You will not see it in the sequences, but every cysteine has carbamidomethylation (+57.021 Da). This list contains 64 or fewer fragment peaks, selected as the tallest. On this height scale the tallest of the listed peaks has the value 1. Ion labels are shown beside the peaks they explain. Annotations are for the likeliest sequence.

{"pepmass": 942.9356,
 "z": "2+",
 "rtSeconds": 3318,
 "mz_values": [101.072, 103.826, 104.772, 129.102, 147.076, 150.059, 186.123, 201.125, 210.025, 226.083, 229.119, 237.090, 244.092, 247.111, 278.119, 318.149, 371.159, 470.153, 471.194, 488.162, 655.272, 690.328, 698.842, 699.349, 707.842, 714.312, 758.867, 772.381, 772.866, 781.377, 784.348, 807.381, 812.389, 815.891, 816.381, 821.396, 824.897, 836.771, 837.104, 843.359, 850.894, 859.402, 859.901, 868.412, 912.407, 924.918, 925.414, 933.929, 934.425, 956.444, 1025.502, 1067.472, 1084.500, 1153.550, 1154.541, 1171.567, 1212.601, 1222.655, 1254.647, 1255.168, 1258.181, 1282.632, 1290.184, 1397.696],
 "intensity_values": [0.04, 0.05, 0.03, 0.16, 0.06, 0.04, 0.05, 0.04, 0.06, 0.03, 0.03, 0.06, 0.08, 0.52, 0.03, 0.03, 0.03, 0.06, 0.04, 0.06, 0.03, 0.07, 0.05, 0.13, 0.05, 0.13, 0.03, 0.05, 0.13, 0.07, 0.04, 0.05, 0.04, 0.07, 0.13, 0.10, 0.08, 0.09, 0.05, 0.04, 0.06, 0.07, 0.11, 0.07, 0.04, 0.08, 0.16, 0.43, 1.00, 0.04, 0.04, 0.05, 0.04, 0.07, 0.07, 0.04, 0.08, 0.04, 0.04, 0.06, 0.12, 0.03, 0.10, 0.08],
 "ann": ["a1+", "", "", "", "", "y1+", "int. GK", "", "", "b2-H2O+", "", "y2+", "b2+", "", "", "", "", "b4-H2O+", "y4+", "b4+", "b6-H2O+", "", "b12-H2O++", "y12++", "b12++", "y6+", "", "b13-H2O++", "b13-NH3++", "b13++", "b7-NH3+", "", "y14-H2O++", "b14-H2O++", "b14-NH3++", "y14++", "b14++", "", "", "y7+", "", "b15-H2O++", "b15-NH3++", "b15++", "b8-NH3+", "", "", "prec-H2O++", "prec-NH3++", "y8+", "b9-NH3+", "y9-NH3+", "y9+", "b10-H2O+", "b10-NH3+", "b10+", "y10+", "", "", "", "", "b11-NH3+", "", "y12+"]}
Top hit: QDEDGKKQLEKDFSSM (0.99)
Modified residues: none | Matched intensity: 66% | Cleavages seen: 11 of 15 | Protein's organism: Homo sapiens | Observed mass: 1883.857 Da | Cleavage: one end was not made by the enzyme

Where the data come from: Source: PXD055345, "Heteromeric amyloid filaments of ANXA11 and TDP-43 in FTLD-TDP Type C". Source species: Homo sapiens. Recorded for this sample: material: prefrontal cortex, sarkosyl-insoluble filament extract; clinical group: FTLD-TDP type C; extract: sarkosyl-insoluble, chymotrypsin digest; fraction: 1. Proteins were cut into peptides with chymotrypsin. Instrument = Q Exactive Plus; fragmentation = HCD.